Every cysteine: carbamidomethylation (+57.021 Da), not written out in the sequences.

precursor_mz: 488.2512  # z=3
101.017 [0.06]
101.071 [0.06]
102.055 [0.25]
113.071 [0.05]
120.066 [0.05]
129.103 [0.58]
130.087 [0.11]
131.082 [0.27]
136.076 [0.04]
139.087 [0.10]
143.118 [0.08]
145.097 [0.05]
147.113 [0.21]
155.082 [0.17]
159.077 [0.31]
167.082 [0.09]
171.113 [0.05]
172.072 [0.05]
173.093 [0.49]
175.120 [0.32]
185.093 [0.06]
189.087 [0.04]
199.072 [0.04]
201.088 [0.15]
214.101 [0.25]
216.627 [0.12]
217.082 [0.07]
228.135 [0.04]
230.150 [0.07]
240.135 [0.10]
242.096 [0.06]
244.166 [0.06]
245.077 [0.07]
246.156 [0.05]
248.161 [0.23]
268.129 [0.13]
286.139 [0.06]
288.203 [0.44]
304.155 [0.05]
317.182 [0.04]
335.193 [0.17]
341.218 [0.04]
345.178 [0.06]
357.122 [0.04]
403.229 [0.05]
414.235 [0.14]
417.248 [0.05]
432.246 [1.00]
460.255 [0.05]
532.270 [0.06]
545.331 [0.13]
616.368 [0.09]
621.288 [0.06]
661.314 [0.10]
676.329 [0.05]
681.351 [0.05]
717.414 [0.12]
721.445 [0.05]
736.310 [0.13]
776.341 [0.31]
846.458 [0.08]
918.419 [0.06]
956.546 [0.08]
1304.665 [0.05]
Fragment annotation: 102.055 -> immonium E, 129.103 -> y1-H2O, 130.087 -> y1-NH3, 131.082 -> a2, 147.113 -> y1, 159.077 -> b2, 216.627 -> y4++, 230.150 -> y2-H2O, 248.161 -> y2, 268.129 -> internal PST-H2O, 286.139 -> internal PST, 317.182 -> y3-H2O, 335.193 -> y3, 345.178 -> internal SEK, 414.235 -> y4-H2O, 432.246 -> y4, 545.331 -> y5, 616.368 -> y6, 681.351 -> y13++, 717.414 -> y7, 846.458 -> y8, 918.419 -> b9, 956.546 -> y9-H2O, 1304.665 -> y12
Call: TGNSEKETALPSTK
Chance of being right: 99%
Mods: none | Elemental formula: C60H103N17O25 | Source protein: Pre-mRNA 3'-end-processing factor FIP1 (FIP1L1, Q6UN15) | Location: 241-254 | Protein's organism: Homo sapiens | Order not shown by the fragments: N3-K6

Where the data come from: The material is from Homo sapiens. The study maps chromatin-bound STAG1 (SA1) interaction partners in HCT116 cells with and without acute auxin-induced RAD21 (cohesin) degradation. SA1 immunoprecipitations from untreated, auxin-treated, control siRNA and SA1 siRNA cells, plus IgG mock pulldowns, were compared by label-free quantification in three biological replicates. Experimental condition: strain: HCT116 RAD21-mAID-mClover OsTIR1; material: chromatin-bound protein immunoprecipitate. Peptides were generated by digestion with trypsin. Data were collected on Q Exactive. The peak lists were processed by MaxQuant, which moves fragments of known charge to their 1+ m/z.